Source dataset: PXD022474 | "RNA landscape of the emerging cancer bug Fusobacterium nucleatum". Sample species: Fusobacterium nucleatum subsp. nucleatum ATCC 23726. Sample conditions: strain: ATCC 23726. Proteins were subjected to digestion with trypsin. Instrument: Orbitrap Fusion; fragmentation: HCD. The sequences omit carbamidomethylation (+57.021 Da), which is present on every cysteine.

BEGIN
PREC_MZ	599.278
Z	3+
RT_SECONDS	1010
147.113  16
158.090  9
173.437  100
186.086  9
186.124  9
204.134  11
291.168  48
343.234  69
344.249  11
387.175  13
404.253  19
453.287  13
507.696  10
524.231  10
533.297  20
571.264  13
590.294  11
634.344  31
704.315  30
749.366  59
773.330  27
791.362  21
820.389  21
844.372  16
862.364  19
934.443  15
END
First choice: KEETTDSANAN[Deamidated]TEISGK [0.98]
PTMs: deamidation on N11
Calculated monoisotopic mass: 1794.8119 Da
Share of listed intensity explained: 63%
Cleavages seen: 10 of 16
Organism: Fusobacterium nucleatum
Observed mass: 1794.812 Da
Stretches of unproven order: K1-D6, S7-A8
Matched peaks:
y1 147.113
internal-AN-28 158.090
internal-AN 186.086
y2-18 186.124
y2 204.134
y3 291.168
b7-18^2 387.175
y4 404.253
b10^2 524.231
y5 533.297
b5-18 571.264
y6 634.344
b6 704.315
y7 749.366
b7-18 773.330
y8 820.389
b8-18 844.372
b8 862.364
y9 934.443